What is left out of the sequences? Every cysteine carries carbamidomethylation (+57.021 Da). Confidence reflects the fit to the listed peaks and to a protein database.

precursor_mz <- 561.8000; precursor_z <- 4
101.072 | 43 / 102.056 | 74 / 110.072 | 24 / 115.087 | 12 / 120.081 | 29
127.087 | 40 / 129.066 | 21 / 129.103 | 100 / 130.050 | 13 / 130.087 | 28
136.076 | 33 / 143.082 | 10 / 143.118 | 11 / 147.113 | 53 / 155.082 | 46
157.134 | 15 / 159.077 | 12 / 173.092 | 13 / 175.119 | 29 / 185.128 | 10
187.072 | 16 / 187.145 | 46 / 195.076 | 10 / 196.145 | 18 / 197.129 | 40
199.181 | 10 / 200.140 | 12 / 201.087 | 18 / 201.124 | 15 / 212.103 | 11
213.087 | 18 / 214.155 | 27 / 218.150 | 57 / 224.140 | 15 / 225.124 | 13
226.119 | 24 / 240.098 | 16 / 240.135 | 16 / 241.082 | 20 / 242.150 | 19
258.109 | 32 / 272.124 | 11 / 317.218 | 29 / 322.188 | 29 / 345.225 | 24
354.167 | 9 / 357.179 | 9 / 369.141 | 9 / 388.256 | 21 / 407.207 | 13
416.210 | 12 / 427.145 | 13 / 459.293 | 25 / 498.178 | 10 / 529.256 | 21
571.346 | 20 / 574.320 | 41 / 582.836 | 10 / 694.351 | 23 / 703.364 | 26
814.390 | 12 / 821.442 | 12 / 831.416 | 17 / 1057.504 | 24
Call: QLEEKEKLLATEQEDAAVAK picked at isotope +1
How sure: very likely, 90%
Modifications: none
Chemical formula: C96H163N25O36
Monoisotopic mass: 2242.1693 Da
Intensity explained: 48%
From protein: Ribosome-binding protein 1 (RRBP1, Q9P2E9)
Location: 701-720
Measured neutral mass: 2243.171 Da (M+1 peak)
Order taken from the database: Q1-L2, E3-E12
Peak identities:
- 101.072: a1+
- 102.056: immonium E
- 129.103: y1-H2O+
- 130.087: y1-NH3+
- 147.113: y1+
- 200.140: y2-H2O+
- 201.124: y2-NH3+
- 214.155: a2+
- 218.150: y2+
- 224.140: b2-H2O+
- 225.124: b2-NH3+
- 242.150: b2+
- 258.109: int(DAA)
- 317.218: y3+
- 354.167: b3-NH3+
- 357.179: int(DAAV)
- 388.256: y4+
- 407.207: y8-H2O++
- 416.210: y8++
- 459.293: y5+
- 574.320: y6+
- 582.836: b10-H2O++
- 703.364: y7+
- 814.390: y8-NH3+
- 831.416: y8+

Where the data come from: Biological source: Homo sapiens. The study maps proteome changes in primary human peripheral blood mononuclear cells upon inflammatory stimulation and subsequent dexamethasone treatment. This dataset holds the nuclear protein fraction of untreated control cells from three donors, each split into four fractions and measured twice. The sample: material: peripheral blood mononuclear cells; treatment: untreated control; extract: nuclear proteins; method: Q Exactive LC-MS/MS. The digest was prepared with trypsin. The data were collected using HCD fragmentation.